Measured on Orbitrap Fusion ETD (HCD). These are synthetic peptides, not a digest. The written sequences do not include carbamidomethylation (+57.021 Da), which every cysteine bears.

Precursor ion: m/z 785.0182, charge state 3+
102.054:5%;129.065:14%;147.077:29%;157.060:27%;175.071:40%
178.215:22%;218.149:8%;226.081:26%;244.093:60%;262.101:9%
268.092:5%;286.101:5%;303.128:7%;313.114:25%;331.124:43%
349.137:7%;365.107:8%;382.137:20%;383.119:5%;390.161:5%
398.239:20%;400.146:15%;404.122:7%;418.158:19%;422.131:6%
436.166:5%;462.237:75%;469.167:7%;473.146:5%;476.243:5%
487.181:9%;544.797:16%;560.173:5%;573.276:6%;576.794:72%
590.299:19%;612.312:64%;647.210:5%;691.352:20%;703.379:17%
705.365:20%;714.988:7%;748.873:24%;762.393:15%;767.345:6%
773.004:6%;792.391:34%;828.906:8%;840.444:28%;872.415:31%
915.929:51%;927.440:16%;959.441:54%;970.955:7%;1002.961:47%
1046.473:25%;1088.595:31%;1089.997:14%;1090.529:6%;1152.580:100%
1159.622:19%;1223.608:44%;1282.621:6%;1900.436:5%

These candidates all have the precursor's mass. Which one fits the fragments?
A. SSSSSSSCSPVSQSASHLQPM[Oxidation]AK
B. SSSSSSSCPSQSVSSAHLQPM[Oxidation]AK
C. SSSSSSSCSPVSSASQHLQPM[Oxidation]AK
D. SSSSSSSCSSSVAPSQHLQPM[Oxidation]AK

(D)

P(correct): 0.99
What each peak is:
mz,ion
147.077,a2+
157.060,b2-H2O+
175.071,b2+
218.149,y2+
244.093,b3-H2O+
262.101,b3+
331.124,b4-H2O+
349.137,b4+
398.239,y4-CH4SO+
418.158,b5-H2O+
422.131,int. SSSC
436.166,b5+
462.237,y4+
476.243,y8-NH3++
544.797,y10-CH4SO++
573.276,y5-NH3+
576.794,y10++
590.299,y5+
612.312,y11++
691.352,int. PSQHLQ
703.379,y6+
705.365,y13++
748.873,y14++
792.391,y15++
840.444,y7+
872.415,y16++
915.929,y17++
927.440,y18-CH4SO++
959.441,y18++
970.955,y19-CH4SO++
1002.961,y19++
1046.473,y20++
1088.595,y10-CH4SO+
1089.997,y21++
1152.580,y10+
1159.622,y11-CH4SO+
1223.608,y11+